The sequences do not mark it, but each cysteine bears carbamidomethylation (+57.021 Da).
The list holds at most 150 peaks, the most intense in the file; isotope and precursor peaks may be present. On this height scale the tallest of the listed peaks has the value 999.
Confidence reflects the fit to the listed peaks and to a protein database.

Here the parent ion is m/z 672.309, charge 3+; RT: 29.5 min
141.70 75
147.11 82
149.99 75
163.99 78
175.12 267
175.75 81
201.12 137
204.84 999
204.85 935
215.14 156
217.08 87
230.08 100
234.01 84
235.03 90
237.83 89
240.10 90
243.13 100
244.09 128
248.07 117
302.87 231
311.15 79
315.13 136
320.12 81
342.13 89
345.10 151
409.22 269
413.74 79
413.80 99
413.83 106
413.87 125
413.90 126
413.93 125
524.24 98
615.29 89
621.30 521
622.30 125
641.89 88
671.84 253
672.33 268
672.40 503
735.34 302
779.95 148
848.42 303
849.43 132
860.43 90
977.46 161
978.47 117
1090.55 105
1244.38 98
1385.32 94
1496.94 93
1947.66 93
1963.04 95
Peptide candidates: {"SCYSLADQLELNPDFSR": "very high"}
Mods: only the fixed ones | Formula: C86H131N23O31S | Theoretical neutral mass: 2013.9102 Da | Matched intensity: 30% | Protein match: Glycogen debranching enzyme (Agl, F8VPN4) | Precursor neutral mass: 2013.905 Da | Residues the ladder does not order: S1-C2, Y3-Q8, F15-S16
Annotation: 175.12 (y1+) | 409.22 (y3+) | 524.24 (y4+) | 621.30 (y5+) | 311.15 (y5++) | 735.34 (y6+) | 848.42 (y7+) | 977.46 (y8+) | 1090.55 (y9+) | 248.07 (b2+) | 315.13 (int ADQ) | 622.30 (y5+ M+1) | 849.43 (y7+ M+1) | 978.47 (y8+ M+1)

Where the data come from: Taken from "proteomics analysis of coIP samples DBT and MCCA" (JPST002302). This one is from Mus musculus. Protease: trypsin. Peptides were fragmented with HCD and the spectra were recorded on Q Exactive.